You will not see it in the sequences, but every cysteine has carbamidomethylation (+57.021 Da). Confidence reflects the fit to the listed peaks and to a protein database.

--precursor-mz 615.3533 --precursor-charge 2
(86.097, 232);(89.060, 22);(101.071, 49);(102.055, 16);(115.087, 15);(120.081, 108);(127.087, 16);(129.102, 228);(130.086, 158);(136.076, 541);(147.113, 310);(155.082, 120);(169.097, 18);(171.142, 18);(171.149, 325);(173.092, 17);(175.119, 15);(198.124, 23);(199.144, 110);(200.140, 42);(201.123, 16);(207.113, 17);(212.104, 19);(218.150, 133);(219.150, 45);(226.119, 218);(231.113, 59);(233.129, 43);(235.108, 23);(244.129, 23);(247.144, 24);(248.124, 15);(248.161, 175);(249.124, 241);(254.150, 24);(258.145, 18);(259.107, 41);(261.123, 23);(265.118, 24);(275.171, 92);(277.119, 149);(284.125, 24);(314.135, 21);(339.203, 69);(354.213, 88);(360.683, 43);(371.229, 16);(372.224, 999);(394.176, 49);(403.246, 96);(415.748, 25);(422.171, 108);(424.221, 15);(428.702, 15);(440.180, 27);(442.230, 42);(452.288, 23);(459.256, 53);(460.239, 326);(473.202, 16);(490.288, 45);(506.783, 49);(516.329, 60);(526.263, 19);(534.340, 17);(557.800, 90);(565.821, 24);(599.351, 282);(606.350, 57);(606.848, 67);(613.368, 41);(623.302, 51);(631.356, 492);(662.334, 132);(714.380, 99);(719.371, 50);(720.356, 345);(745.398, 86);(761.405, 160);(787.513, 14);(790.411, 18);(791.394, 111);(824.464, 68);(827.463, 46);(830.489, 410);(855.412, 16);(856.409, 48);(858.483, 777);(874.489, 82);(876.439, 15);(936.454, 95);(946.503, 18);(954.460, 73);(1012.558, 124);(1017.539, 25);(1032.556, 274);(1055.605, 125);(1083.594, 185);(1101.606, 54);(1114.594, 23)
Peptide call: VFRLN(deam)GGLPGAK - 99%
Modifications: deamidation on N5
Calculated mass: 1228.6928 Da
Mass error: -0.6 ppm
Protein match: Phycobiliprotein ApcE (apcE, Q55544)
Residues: 512-523
Precursor neutral mass: 1228.692 Da
Residues the ladder does not order: none
Peak labels: imm. L/I = 86.10 | imm. F = 120.08 | int PG-CO = 127.09 | y1-H2O = 129.10 | y1-NH3 = 130.09 | y1 = 147.11 | int PG = 155.08 | y2-H2O = 200.14 | y2-NH3 = 201.12 | y2 = 218.15 | a2 = 219.15 | int PGA = 226.12 | b2 = 247.14 | y3-NH3 = 258.15 | y3 = 275.17 | int LPGA = 339.20 | y4-H2O = 354.21 | y4 = 372.22 | b3 = 403.25 | b10++ = 506.78 | b4 = 516.33 | y11++ = 565.82 | y7 = 599.35 | p-H2O++ = 606.35 | p-H2O++ isotope = 606.85 | b5 = 631.36 | y8 = 714.38 | b7 = 745.40 | y9 = 827.46 | a8 = 830.49 | b8 = 858.48 | b10 = 1012.56 | a11 = 1055.61 | b11 = 1083.59

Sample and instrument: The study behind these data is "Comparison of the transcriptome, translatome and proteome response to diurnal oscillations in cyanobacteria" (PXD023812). The specimen is from Synechocystis sp. PCC 6803 substr. GT-I. The study asks why oscillating transcription under day-night cycles does not translate into oscillating protein levels in cyanobacteria. Synechocystis sp. PCC 6803 was grown in a turbidostat photobioreactor under an artificial sinusoidal day-night light regime and sampled at five diurnal time points in duplicate. The runs are the shotgun proteomics layer of a transcriptome, translatome and proteome comparison. Sample details: strain: PCC 6803 substrain GT-I; material: cells; medium: BG-11; setting: turbidostat photobioreactor, artificial day-night light regime, 7% CO2. Cleaved with trypsin. These are HCD spectra acquired on Q Exactive HF.